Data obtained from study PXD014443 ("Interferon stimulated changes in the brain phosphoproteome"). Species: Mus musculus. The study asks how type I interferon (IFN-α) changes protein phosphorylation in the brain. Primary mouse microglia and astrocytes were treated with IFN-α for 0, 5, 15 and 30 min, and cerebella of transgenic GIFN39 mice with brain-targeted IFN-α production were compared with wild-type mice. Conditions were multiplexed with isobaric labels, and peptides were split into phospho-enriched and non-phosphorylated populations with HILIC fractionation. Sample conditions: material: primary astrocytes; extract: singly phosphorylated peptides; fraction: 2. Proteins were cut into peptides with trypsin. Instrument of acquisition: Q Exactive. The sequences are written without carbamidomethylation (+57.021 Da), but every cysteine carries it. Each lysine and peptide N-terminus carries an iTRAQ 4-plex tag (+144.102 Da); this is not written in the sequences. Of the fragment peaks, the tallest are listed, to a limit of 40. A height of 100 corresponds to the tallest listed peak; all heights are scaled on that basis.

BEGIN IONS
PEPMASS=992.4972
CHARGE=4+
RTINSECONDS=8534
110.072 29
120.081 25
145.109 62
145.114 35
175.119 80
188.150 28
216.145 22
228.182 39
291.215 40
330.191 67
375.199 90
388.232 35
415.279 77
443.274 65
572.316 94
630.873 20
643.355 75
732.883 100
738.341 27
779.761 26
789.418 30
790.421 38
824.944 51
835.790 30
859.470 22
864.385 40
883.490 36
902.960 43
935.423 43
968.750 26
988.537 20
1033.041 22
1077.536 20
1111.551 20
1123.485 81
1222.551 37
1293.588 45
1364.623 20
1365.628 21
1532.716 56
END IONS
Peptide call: ANLEAFTADKDIAITSDKPAAAVGMAGS(+79.97)FTDAER, 95%
Elemental formula: C160[13C]9H273N43[15N]3O59PS
Precursor error: +3.8 ppm
Intensity explained: 85%
Source protein: Kinesin-1 heavy chain (Kif5b, Q61768)
Residues: 385-418
Species: Mus musculus
Interpreted peaks:
imm F	120.081
intact tag	145.109
y1	175.119
a1	188.150
b1	216.145
b2	330.191
y3	375.199
int(DK)	388.232
a3	415.279
b3	443.274
b4	572.316
b5	643.355
b11^2+	732.883
y6	738.341
b18^3+	779.761
b12^2+	789.418
b6	790.421
b13^2+	824.944
b20^3+	835.790
b21^3+	859.470
y8-98	864.385
y17-98^2+	902.960
y9-98	935.423
b17^2+	1033.041
b9	1077.536
y11-98	1123.485
y12-98	1222.551
y13-98	1293.588
y14-98	1364.623
y14-98 13C	1365.628
y16-98	1532.716